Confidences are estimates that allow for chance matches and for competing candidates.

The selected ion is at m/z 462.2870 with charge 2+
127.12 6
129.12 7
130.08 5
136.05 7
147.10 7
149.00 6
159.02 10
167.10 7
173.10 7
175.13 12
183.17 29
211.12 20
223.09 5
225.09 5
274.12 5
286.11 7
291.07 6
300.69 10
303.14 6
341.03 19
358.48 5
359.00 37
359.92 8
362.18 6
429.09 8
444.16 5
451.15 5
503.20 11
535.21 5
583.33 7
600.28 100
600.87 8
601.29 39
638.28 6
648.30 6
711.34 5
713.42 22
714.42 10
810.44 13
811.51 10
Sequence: LPLPSLQR - very high, 99%
Formula: C42H74N12O11; Mass error: -0.6 ppm; Explained intensity: 49%; Bonds covered: 6 of 7; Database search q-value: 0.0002; Protein match: FeS assembly protein SufD (Tery_4357, Q10WM5); Precursor neutral mass: 922.559 Da
Annotation:
127.12 6 ?
129.12 7 ?
130.08 5 ?
136.05 7 ?
147.10 7 ?
149.00 6 ?
159.02 10 ?
167.10 7 ?
173.10 7 ?
175.13 12 y1
183.17 29 a2
211.12 20 b2
223.09 5 ?
225.09 5 ?
274.12 5 ?
286.11 7 y2-NH3
291.07 6 ?
300.69 10 y5++
303.14 6 y2
341.03 19 ?
358.48 5 ?
359.00 37 ?
359.92 8 ?
362.18 6 ?
429.09 8 ?
444.16 5 ?
451.15 5 ?
503.20 11 y4
535.21 5 ?
583.33 7 y5-NH3
600.28 100 y5
600.87 8 ?
601.29 39 ?
638.28 6 ?
648.30 6 ?
711.34 5 ?
713.42 22 y6
714.42 10 y6 isotope
810.44 13 y7
811.51 10 ?

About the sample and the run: Sampled organism(s): Trichodesmium erythraeum IMS101. Sample conditions: strain: IMS101. Digestion enzyme: trypsin. Run on Orbitrap Fusion. The fragment scans are low resolution (about ±0.5 m/z).